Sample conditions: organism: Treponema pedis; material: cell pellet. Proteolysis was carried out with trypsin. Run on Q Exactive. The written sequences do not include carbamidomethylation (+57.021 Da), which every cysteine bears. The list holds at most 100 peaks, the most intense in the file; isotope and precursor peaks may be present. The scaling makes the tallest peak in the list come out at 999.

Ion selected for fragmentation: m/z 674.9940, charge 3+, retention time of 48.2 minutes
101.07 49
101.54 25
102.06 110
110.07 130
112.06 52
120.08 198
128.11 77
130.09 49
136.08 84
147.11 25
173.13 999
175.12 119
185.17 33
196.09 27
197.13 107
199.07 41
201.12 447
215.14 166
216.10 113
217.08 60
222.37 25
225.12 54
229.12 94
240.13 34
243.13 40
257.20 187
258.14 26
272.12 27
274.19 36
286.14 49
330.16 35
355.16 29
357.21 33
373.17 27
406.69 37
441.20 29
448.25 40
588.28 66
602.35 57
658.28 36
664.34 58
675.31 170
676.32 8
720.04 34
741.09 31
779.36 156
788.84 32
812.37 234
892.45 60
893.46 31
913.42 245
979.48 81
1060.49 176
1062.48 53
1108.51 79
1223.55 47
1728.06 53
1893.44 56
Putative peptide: TVIDGVTNYFTHSNGNAGR 90%
Matched intensity: 58%
Bond coverage: 7 of 18
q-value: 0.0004
Neutral mass: 2021.960 Da
Residues whose order the peaks leave open: T1-V2, I3-N8, H12-S13, N14-G18
Peak labels: 173.13 a2; 201.12 b2; 913.42 y9; 812.37 y8; 120.08 Imm-F; 1060.49 y10; 110.07 Imm-H; 175.12 y1; 216.10 internal-TN; 229.12 internal-ID; 136.08 Imm-Y; 588.28 y6; 286.14 internal-IDG; 1223.55 y11; 406.69 y8(2+); 658.28 y7-17; 240.13 internal-GVT-18; 373.17 internal-DGVT; 272.12 internal-DGV; 258.14 internal-GVT
Probable co-eluting peptide: ELESLDFNEVR [z=2] - 243.13 b2; 274.19 y2; 664.34 y5; 779.36 y6; 892.45 y7; 979.48 y8